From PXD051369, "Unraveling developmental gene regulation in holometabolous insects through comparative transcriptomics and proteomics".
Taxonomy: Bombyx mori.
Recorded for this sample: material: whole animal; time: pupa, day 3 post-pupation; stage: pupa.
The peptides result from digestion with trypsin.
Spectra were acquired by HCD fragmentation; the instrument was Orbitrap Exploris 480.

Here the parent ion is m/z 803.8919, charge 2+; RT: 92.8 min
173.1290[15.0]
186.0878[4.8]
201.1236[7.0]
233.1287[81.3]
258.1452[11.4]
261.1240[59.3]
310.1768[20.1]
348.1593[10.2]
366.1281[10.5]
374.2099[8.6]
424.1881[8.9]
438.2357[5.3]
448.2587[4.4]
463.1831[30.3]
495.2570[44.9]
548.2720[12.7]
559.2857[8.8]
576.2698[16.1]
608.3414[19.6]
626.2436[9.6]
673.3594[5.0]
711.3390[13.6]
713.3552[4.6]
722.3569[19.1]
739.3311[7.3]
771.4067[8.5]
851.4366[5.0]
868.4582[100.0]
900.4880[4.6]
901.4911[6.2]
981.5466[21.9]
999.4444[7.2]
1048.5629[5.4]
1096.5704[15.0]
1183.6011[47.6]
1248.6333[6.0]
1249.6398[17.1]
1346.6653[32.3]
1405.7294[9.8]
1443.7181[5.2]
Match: YPYSDLPYIGQYK - confident, 99%
PTMs: none; Calculated mass: 1605.7715 Da; Error: -1.4 ppm; Matched intensity: 84%; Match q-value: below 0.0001; Precursor neutral mass: 1605.769 Da
Peak annotations: 868.46 y7 | 233.13 a2 | 261.12 b2 | 1183.60 y10 | 495.26 y4 | 1346.67 y11 | 463.18 int. PYSD | 981.55 y8 | 310.18 y2 | 608.34 y5 | 722.36 y12²⁺ | 576.27 int. PYSDL | 1096.57 y9 | 711.34 a6 | 366.13 int. YSD | 626.24 b5 | 424.19 b3 | 559.29 int. PYIGQ | 374.21 int. LPY | 771.41 y6 | 739.33 b6 | 999.44 b8 | 438.24 y3 | 1443.72 y12 | 851.44 y7-NH3 | 186.09 int. GQ | 713.36 y12-H2O²⁺